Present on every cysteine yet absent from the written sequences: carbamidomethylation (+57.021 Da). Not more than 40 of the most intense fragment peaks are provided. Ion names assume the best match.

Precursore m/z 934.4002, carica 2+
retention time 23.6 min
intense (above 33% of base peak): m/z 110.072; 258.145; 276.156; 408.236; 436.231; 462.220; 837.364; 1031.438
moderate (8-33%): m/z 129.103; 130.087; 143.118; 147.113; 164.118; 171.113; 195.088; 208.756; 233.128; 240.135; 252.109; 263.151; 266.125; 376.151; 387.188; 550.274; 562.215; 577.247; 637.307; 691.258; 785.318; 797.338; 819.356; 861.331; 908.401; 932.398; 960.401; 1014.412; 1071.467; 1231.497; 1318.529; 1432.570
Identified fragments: 147.113 -> y1 | 276.156 -> y2 | 462.220 -> y4 | 577.247 -> y5 | 837.364 -> y7 | 908.401 -> y8 | 1071.467 -> y9 | 1231.497 -> y10 | 1318.529 -> y11 | 1432.570 -> y12 | 785.318 -> y13(2+) | 171.113 -> b2 | 436.231 -> b5 | 550.274 -> b6 | 637.307 -> b7 | 797.338 -> b8 | 960.401 -> b9 | 1031.438 -> b10 | 129.103 -> y1-18 | 130.087 -> y1-17 | 258.145 -> y2-18 | 387.188 -> y3-18 | 819.356 -> y7-18 | 1014.412 -> b10-17 | 143.118 -> a2 | 408.236 -> a5 | 195.088 -> internal GH | 252.109 -> internal HN | 266.125 -> internal AGH | 376.151 -> internal PYD | 562.215 -> internal PYDGE | 691.258 -> internal PYDGEE | 110.072 -> imm(H)
Assignment: VAAGHNSCYAPYDGEEK - 99%
PTMs: only the fixed ones
Formula: C79H114N22O29S
Calculated mass: 1866.7843 Da
Error: +0.8 ppm
Bonds covered: 12 of 16
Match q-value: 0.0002
Species: Macrostomum lignano
Precursor neutral mass: 1866.786 Da
Order not shown by the fragments: V1-A2, A3-G4, P11-Y12, G14-E15

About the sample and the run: The origin of the sample is Macrostomum lignano. Conditions of this sample: strain: DV1; material: tail tissue; extract: deglycosylated. Protease: trypsin. Acquisition: HCD on Q Exactive.